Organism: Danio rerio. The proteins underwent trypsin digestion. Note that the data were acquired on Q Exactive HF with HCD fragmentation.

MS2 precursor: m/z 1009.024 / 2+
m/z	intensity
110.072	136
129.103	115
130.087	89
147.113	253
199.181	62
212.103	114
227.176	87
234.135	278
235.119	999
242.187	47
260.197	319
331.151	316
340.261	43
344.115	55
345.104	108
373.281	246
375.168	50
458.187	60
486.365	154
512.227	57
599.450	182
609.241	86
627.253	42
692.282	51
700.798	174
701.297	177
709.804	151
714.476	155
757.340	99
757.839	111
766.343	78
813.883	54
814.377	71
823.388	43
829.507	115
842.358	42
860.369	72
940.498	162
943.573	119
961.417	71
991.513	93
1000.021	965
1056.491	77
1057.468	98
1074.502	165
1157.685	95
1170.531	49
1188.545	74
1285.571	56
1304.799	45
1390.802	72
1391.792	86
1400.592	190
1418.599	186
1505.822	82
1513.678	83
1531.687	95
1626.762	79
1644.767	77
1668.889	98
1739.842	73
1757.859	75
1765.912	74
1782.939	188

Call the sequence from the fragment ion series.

The precursor ion at m/z 1009.024 carries charge 2+, so its neutral mass is 2016.033 Da.

y-ion ladder, read starting at the C-terminus, from H2O plus a proton (19.018):
y1 147.113: +128.095 = K
y2 260.197: +113.084 = L/I
y3 373.281: +113.084 = L/I
y4 486.365: +113.084 = L/I
y5 599.450: +113.085 = L/I
y6 714.476: +115.026 = D
y7 829.507: +115.031 = tentatively D
y? 1157.685: +328.178 = unidentified residues
y? 1391.792: +234.107 = perhaps A + Y, or F + S, or H + P (order unknown)
y? 1505.822: +114.030 = N
y? 1668.889: +163.067 = Y
y? 1782.939: +114.050 = N
Last y -> MH+ (whole peptide): 234.10 = perhaps A + Y, or F + S, or H + P (order unknown)

In the b series, reading runs from the N-terminus and begins at a proton (1.007):
b2 235.119: +234.112 = perhaps A + Y, or F + S, or H + P (order unknown)
b4 512.227: +277.108 = perhaps N + Y (order unknown)
b? 860.369: +348.142 = unidentified residues
b? 961.417: +101.048 = T
b? 1074.502: +113.085 = L/I
b? 1188.545: +114.043 = N
b? 1418.599: +230.054 = tentatively D + D
b? 1531.687: +113.088 = L/I
b? 1644.767: +113.080 = L/I
b? 1757.859: +113.092 = L/I
MH+ minus water minus the last b ion: 241.17 = perhaps K + L/I (order unknown)

Sequence with mass gaps: <234.112>NYN<234.107>TLN<115.031>DLLLLK. Leu and Ile weigh the same, so both are written L.

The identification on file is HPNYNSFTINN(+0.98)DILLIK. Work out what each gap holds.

HP weighs 234.112, for the gap of 234.112.
SF weighs 234.100, for the gap of 234.107.
N(+0.98) weighs 115.027, for the gap of 115.031.
Calculated mass 2016.032 Da; observed 2016.033 Da.

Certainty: confident, 99%
Ions assigned: H immonium 110.072 | y1-18 129.103 | y1-17 130.087 | y1 147.113 | internal IL-28 199.181 | internal PN 212.103 | internal IL 227.176 | b2 235.119 | y2-18 242.187 | y2 260.197 | b3-18 331.151 | internal ILL 340.261 | internal NN(+0.98)D 345.104 | y3 373.281 | internal PNY 375.168 | internal INN(+0.98)D 458.187 | y4 486.365 | b4 512.227 | y5 599.450 | b5-17 609.241 | b12-18^2+ 700.798 | b12-17^2+ 701.297 | b12^2+ 709.804 | y6 714.476 | b13-18^2+ 757.340 | b13-17^2+ 757.839 | b13^2+ 766.343 | b14-18^2+ 813.883 | b14-17^2+ 814.377 | y7 829.507 | b7-18 842.358 | b7 860.369 | y16^2+ 940.498 | b8 961.417 | p-18^2+ 1000.021 | b9-18 1056.491 | b9-17 1057.468 | b9 1074.502 | y10 1157.685 | b10-18 1170.531 | b10 1188.545 | b11-18 1285.571 | y12 1391.792 | b12-18 1400.592 | b12 1418.599 | y13 1505.822 | b13-18 1513.678 | b13 1531.687 | b14-18 1626.762 | b14 1644.767 | y14 1668.889 | b15-18 1739.842 | b15 1757.859 | y15-17 1765.912 | y15 1782.939